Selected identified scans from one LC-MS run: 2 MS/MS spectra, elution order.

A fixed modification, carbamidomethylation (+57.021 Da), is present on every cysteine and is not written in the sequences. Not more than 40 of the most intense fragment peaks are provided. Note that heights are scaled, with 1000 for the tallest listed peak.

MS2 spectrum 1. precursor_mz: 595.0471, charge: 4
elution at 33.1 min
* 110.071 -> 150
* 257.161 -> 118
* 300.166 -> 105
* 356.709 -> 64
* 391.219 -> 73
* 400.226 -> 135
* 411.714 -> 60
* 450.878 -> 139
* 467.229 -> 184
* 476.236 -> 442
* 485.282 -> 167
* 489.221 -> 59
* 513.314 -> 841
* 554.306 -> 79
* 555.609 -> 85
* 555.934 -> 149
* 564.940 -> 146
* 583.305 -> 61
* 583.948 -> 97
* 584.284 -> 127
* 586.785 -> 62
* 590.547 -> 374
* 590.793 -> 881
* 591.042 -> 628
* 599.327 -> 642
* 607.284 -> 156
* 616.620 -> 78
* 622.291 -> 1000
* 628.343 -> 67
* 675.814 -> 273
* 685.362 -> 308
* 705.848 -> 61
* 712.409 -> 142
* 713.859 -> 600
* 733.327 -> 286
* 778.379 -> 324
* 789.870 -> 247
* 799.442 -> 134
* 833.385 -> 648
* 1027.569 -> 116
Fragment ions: 622.291 b_16^3+, 590.793 precursor-17^4+, 513.314 y_4, 833.385 y_14^2+, 599.327 b_5, 591.042 precursor-17^4+ iso1, 713.859 b_12^2+, 476.236 y_8^2+, 590.547 precursor-18^4+, 778.379 b_13^2+, 685.362 y_6, 733.327 y_12^2+, 675.814 y_11^2+, 789.870 y_13^2+, 467.229 y_8-18^2+, 485.282 b_4, 607.284 y_10^2+, 110.071 H immonium, 564.940 b_14^3+, 712.409 b_6, 450.878 y_11^3+, 400.226 b_7^2+, 799.442 b_7, 584.284 b_15^3+ iso1, 257.161 y_4^2+, 300.166 b_5^2+, 583.948 b_15^3+, 391.219 b_7-18^2+, 628.343 y_5, 356.709 b_6^2+, 411.714 y_7^2+, 489.221 y_12^3+
Ranking:
  RLSQNLSLDHFDEHGDPLQR (confident, 99%)

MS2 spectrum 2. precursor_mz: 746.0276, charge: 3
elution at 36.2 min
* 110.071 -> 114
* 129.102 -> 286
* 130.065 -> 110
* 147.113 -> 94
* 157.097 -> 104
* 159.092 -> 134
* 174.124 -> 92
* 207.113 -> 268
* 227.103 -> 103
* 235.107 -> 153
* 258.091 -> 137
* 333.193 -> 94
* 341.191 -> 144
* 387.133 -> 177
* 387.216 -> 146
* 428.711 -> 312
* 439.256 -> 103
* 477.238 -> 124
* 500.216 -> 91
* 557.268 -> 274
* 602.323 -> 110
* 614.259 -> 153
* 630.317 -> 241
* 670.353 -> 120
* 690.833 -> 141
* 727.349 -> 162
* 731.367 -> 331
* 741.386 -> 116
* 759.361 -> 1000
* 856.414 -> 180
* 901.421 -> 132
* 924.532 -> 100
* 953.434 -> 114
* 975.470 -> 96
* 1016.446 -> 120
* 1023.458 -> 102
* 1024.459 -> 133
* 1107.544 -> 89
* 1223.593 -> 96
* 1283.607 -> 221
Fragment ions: 759.361 b_6, 731.367 a_6, 428.711 b_7^2+, 129.102 y_1-18, 557.268 y_5, 630.317 b_5, 1283.607 y_12, 856.414 b_7, 614.259 int. PGLDCA, 387.216 b_3, 341.191 y_3, 690.833 y_13^2+, 159.092 W immonium, 901.421 y_8, 477.238 b_8^2+, 1016.446 y_9, 670.353 y_6, 741.386 y_7, 110.071 H immonium, 602.323 a_5, 227.103 int. EP, 147.113 y_1, 500.216 y_9-17^2+, 1107.544 b_10
Ranking:
  MVRGWEPPPGLDCAISEGHK (confident, 99%)

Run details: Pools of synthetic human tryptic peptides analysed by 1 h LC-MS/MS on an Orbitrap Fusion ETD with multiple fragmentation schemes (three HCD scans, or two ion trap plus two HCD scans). Recorded for this sample: run type: standard. Fragmented by HCD. Material: synthetic peptides.